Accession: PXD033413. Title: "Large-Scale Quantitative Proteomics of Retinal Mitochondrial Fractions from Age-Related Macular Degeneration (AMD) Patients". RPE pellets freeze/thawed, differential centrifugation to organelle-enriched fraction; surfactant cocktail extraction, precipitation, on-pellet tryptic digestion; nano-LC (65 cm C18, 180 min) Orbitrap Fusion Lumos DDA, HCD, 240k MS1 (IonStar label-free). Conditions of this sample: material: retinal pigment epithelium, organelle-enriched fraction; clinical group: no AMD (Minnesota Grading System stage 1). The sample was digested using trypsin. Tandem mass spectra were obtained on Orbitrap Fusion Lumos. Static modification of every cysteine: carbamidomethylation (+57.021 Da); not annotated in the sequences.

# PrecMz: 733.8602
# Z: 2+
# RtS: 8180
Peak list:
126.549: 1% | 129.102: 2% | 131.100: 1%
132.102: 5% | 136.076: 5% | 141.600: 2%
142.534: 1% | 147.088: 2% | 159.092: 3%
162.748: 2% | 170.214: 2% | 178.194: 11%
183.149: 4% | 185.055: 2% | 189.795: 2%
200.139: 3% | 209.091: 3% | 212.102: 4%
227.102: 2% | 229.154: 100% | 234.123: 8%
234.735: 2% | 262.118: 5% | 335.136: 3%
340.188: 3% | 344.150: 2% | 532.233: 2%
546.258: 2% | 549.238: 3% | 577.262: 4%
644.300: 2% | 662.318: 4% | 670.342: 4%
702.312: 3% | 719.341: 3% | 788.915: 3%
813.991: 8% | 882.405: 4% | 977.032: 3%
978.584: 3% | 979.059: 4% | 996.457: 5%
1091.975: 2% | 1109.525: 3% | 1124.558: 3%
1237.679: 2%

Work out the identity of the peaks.
132.102 is y1 | 229.154 is y2 | 262.118 is b2 | 549.238 is b5 | 662.318 is b6 | 719.341 is b7 | 882.405 is b8 | 996.457 is b9 | 1109.525 is b10 | 340.188 is y3-H2O | 644.300 is b6-H2O | 702.312 is b7-NH3 | 234.123 is a2 | 209.091 is int. EP-H2O | 227.102 is int. EP | 335.136 is int. GYN | 136.076 is imm Y

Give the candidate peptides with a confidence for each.
NFADTLGYNIEPI
Conf.: almost certain, 99%

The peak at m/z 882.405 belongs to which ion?
The ion b8 gives the peak at m/z 882.405; it corresponds to the first 8 residues (NFADTLGY), charge 1+.

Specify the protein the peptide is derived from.
von Willebrand factor A domain-containing protein 8 (VWA8, A3KMH1), residues 459 to 471.